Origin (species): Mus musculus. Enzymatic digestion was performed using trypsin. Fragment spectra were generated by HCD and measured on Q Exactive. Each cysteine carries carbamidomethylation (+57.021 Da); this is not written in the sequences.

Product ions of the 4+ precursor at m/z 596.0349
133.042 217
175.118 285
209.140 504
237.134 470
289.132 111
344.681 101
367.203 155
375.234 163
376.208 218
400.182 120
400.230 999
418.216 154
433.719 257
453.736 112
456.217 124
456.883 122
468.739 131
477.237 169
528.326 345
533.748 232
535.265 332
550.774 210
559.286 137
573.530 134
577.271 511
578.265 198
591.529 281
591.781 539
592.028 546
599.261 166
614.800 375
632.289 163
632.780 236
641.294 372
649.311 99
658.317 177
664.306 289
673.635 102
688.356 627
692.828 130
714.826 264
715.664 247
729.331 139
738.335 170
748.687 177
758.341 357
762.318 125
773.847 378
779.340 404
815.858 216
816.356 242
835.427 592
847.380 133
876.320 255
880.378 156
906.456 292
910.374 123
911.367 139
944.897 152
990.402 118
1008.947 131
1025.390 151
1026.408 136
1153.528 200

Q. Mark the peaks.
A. 400.230 y3+, 688.356 y5+, 835.427 y6+, 592.028 parent-NH3++++ iso1, 591.781 parent-NH3++++, 577.271 y9++, 209.140 a2+, 237.134 b2+, 773.847 b13++, 614.800 b10++, 641.294 y10++, 758.341 y12++, 528.326 y4+, 906.456 y7+, 175.118 y1+, 591.529 parent-H2O++++, 714.826 y11++, 433.719 b7++, 715.664 y17+++, 816.356 y13++ iso1, 632.780 y10-NH3++, 533.748 y8++, 376.208 b6++, 133.042 imm(C(cam)), 815.858 y13++, 550.774 b9++, 1153.528 y9+, 748.687 y18+++, 658.317 b11++, 738.335 b12++, 477.237 b8++, 632.289 y10-H2O++, 880.378 y14++, 367.203 b6-H2O++, 418.216 y6++, 944.897 y15++, 729.331 b12-H2O++, 847.380 b14++, 1008.947 y16++, 453.736 y7++, 289.132 internal CK, 344.681 y5++, 649.311 b11-H2O++

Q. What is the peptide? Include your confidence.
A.
- HVKKEEDSFQSCAFCKPQR - 0.99

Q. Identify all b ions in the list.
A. b2, b6, b7, b8, b9, b10, b11, b12, b13 and b14.

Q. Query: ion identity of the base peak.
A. The peak at m/z 400.230 is the ion y3+, which here means the last 3 residues (PQR), charge 1+.

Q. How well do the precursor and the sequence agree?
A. The computed m/z is 596.0336; the error is therefore +2.2 ppm.

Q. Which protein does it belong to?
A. Gremlin-2 (Grem2, O88273), residues 109 to 127.